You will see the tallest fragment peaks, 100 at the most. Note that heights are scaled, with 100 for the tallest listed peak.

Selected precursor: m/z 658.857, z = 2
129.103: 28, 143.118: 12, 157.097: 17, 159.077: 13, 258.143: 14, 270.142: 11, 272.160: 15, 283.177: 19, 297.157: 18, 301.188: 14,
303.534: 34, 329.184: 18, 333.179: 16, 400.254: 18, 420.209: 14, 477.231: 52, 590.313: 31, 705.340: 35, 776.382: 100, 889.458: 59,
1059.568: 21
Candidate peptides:
1. VGTGIIADIGSGEK [0.99]
Mods: none
Calculated monoisotopic mass: 1315.6983 Da
Intensity explained: 81%
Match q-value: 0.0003
Neutral mass: 1315.699 Da
Order not fixed by the main ion series: V1-G2, G4-I5, G12-K14
Marked peaks: 129.103 -> a2 | 157.097 -> b2 | 159.077 -> internal-GT | 258.143 -> b3 | 272.160 -> internal-TGI | 297.157 -> b4-H2O | 329.184 -> internal-GTGI | 333.179 -> y3 | 420.209 -> y4 | 477.231 -> y5 | 590.313 -> y6 | 705.340 -> y7 | 776.382 -> y8 | 889.458 -> y9 | 1059.568 -> y11

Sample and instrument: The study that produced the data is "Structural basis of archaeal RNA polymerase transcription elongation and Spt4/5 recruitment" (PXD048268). Taxonomy: Pyrococcus furiosus. Recorded for this sample: strain: HisOnly; material: His-tag affinity eluate from cell lysate; genotype: plasmid expressing 6xHis-tag only; treatment: pulldown bait: His-tag only (control); time: 12 hours growth; medium: half-strength SME with yeast extract, peptone, pyruvate; setting: 95 °C, anaerobic. Protease: trypsin. Spectra from Q Exactive HF.